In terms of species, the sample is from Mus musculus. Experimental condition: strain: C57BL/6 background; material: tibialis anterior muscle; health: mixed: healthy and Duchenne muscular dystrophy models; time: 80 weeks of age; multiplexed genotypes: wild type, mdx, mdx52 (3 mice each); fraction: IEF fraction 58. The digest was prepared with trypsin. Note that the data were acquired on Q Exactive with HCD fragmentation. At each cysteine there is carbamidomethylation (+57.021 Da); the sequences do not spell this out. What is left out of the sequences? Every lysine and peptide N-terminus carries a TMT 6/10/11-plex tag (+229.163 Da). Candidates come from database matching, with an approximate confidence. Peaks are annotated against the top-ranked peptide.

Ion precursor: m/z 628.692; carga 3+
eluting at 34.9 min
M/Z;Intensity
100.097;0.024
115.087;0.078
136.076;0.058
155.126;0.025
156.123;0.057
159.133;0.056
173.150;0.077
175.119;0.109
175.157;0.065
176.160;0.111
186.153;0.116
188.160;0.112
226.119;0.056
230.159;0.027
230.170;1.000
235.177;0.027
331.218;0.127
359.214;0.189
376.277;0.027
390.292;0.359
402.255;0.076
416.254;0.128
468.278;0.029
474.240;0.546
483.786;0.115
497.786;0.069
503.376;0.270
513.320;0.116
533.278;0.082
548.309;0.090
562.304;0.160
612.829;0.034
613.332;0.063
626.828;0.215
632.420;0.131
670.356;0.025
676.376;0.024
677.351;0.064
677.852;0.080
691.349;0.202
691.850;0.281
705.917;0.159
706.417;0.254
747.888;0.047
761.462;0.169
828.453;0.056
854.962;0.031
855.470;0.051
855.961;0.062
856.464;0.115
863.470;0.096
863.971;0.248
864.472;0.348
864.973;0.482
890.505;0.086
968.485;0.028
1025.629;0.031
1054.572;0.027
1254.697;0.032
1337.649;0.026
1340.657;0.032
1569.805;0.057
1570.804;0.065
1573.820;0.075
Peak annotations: no assignments
Peptide: unidentified
Neutral mass: 1883.054 Da